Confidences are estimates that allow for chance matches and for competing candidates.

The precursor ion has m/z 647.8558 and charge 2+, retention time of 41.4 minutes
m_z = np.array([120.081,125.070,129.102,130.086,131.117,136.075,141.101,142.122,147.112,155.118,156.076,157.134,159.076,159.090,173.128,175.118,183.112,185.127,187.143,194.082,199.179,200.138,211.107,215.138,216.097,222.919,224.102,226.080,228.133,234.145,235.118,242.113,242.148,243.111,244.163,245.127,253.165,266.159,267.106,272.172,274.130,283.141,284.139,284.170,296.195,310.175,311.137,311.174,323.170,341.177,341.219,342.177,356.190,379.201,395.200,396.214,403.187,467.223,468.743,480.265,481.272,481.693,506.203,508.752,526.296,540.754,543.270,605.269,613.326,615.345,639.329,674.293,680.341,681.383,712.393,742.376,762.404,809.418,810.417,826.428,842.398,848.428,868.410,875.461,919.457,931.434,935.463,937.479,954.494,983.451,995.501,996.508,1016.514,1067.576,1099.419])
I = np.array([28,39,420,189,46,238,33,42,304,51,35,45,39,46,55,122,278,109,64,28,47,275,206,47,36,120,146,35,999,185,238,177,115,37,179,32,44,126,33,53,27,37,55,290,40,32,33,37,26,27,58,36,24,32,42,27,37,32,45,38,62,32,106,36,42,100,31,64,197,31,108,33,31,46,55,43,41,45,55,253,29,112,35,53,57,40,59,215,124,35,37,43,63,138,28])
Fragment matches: 129.102 = y1-H2O, 130.086 = y1-NH3, 147.112 = y1, 200.138 = a2, 211.107 = b2-NH3, 228.133 = b2, 266.159 = y2-H2O, 284.170 = y2, 341.219 = b3, 342.177 = internal QNV, 356.190 = internal NIQ, 395.200 = y3-H2O, 467.223 = internal SLEH, 468.743 = y8-H2O²⁺, 526.296 = y4, 613.326 = y5, 712.393 = y6, 809.418 = y7-NH3, 826.428 = y7, 937.479 = y8-NH3, 954.494 = y8, 1067.576 = y9
First choice: LNIQNVSLEHK - almost certain
Modifications: none
Chemical formula: C56H95N17O18
Calculated mass: 1293.7041 Da
Intensity explained: 47%
Neutral mass: 1293.697 Da

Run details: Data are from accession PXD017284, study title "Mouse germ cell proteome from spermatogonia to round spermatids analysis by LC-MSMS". The sample was prepared from Mus musculus. The sample: material: male germ cells; fraction: fraction 3. The proteins underwent trypsin digestion. Acquisition details: instrument Q Exactive HF, fragmentation HCD.